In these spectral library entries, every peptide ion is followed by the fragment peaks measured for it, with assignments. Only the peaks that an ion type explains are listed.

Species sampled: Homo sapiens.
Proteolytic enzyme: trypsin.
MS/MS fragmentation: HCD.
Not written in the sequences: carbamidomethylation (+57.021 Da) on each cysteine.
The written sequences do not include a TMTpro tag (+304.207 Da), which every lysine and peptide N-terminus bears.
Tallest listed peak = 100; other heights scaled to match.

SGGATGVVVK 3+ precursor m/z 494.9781
157.096 2 internal GV
171.149 15 internal VV-CO
199.144 3 internal VV
212.102 3 internal GAT-H2O
230.113 4 internal GAT
305.215 8 tag ion
392.248 6 b_1
449.269 3 b_2
451.321 71 y_1
506.290 22 b_3
549.332 7 a_4
550.389 68 y_2
577.327 22 b_4
649.457 25 y_3
678.374 15 b_5
707.404 4 a_6
717.386 11 b_6-H2O
735.396 100 b_6
806.471 13 a_7
834.460 32 b_7
933.534 3 b_8
Estimated confidence: secure, 99%

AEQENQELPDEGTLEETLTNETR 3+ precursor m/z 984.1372
175.118 23 y_1
213.087 48 internal PD
243.107 19 internal NQ
276.166 53 y_2
342.130 40 internal PDE
376.252 44 b_1
399.148 25 internal PDEG
505.294 63 b_2
620.302 34 y_5
633.353 100 b_3
733.383 23 y_6
762.393 57 b_4
834.428 64 y_7
876.437 66 b_5
963.469 41 y_8
1004.494 26 b_6
1092.515 44 y_9
1116.518 26 b_7-NH3
1133.542 68 b_7
1205.588 26 y_10
1246.622 35 b_8
1247.623 39 b_8 iso1
1704.797 67 y_15
Estimated confidence: secure, 99%

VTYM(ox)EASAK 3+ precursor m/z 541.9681
136.075 100 immonium Y
159.076 4 internal AS
259.074 5 internal M(ox)E-H2O
277.085 7 internal M(ox)E
305.215 22 tag ion
376.288 4 a_1
404.284 18 b_1
451.321 54 y_1
487.320 11 b_2-H2O
505.331 34 b_2
522.358 20 y_2
609.389 32 y_3
640.400 7 a_3
650.383 9 b_3-H2O
668.394 50 b_3
680.428 8 y_4
751.431 5 b_4-CH4SO
809.469 4 y_5
815.429 11 b_4
Estimated confidence: secure, 99%